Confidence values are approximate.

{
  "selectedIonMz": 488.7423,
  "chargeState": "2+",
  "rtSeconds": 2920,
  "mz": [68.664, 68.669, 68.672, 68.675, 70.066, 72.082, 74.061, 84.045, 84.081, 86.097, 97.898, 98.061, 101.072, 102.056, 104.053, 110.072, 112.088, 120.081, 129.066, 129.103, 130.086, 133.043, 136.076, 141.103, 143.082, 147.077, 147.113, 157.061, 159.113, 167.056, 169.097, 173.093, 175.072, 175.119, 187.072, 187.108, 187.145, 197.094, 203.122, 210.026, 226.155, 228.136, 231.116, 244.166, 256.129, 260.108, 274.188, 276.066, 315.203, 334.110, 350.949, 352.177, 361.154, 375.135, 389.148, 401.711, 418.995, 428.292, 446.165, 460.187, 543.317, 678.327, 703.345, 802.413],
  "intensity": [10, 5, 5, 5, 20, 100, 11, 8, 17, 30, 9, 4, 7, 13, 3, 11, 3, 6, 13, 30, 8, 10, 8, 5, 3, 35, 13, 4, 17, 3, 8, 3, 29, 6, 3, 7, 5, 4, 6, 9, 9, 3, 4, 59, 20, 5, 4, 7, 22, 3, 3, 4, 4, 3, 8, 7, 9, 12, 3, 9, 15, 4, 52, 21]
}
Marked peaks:
147.11 y1 +K
244.17 y2 +P
315.20 y3 +A
428.29 y4 +I
543.32 y5 +D
703.35 y6 +C(+57.02)
352.18 y6 2+
802.41 y7 +V
401.71 y7 2+
175.07 b2 +SS
129.10 y1-H2O
130.09 y1-NH3
226.16 y2-H2O
157.06 b2-H2O
256.13 b3-H2O
147.08 a2
141.10 internal AP-CO
159.11 internal SV-CO
169.10 internal AP
187.11 internal SV
260.11 internal VC(+57.02)
276.07 internal C(+57.02)D
375.14 internal VC(+57.02)D
389.15 internal C(+57.02)DI
460.19 internal C(+57.02)DIA
70.07 immonium P
72.08 immonium V
84.08 immonium K-NH3
86.10 immonium L/I
133.04 immonium C(cam)
Putative peptide: SSVC(+57.02)DIAPK [secure]
PTMs: carbamidomethylation on C4 | Formula: C40H69N11O15S | Precursor mass error: +0.5 ppm | Bonds covered: 7 of 8 | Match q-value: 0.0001 | Neutral mass: 975.470 Da

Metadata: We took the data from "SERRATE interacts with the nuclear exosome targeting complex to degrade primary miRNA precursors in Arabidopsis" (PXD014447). The sample is from Arabidopsis thaliana. Flowers ground in liquid nitrogen, lysed, anti-GFP or anti-FLAG magnetic microbead IP (μMACS), elution, trypsin digestion; nanoLC-MS/MS on EASY-nanoLC-1000 with Q Exactive Plus; Mascot/Proline, spectral counting. The protease here was trypsin.